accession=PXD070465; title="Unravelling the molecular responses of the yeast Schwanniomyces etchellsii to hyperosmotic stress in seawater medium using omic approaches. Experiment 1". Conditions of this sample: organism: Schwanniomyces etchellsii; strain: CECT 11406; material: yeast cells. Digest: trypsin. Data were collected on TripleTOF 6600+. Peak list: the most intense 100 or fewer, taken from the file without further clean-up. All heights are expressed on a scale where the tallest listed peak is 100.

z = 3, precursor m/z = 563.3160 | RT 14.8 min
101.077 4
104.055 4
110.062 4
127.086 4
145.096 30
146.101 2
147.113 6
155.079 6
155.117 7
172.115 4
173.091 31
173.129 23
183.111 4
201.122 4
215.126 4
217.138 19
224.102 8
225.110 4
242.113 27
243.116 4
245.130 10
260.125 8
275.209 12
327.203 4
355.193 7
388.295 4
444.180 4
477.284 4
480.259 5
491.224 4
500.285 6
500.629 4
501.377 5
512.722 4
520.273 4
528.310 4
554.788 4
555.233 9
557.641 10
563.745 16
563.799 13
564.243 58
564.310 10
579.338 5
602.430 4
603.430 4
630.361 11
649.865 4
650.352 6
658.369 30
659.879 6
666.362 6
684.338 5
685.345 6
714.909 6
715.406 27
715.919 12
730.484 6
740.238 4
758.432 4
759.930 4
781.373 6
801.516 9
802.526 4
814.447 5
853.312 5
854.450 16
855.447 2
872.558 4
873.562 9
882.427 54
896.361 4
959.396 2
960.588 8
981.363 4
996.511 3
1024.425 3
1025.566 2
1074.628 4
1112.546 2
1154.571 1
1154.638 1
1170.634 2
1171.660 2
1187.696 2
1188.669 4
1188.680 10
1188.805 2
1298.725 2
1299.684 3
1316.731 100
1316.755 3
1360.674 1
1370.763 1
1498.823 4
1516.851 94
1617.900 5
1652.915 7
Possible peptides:
* ATSIGANNSAAQTLLKK, 99%
Calculated mass: 1686.9264 Da
Mass error: -0.2 ppm
Bonds covered: 12 of 16
Order not fixed by the main ion series: A1-T2, G5-A6, N7-S9
Peak annotations:
- y1 +K, 147.113
- y2 +K, 275.209
- y3 +L, 388.295
- y4 +L, 501.377
- y5 +T, 602.430
- y6 +Q, 730.484
- y7 +A, 801.516
- y8 +A, 872.558
- y11 +NNS, 1187.696
- y13²⁺ +GA, 658.369
- y14²⁺ +I, 714.909
- y15²⁺ +S, 758.432
- b2 +AT, 173.091
- b3 +S, 260.125
- y10-H2O²⁺, 528.310
- y11-NH3, 1170.634
- y13-NH3, 1298.725
- y13-NH3²⁺, 649.865
- y15-NH3, 1498.823
- b2-H2O, 155.079
- b3-H2O, 242.113
- b4-H2O, 355.193
- a2, 145.096
- precursor-NH3³⁺, 557.641
- a2 iso1, 146.101
- b3-H2O iso1, 243.116
- y7 iso1, 802.526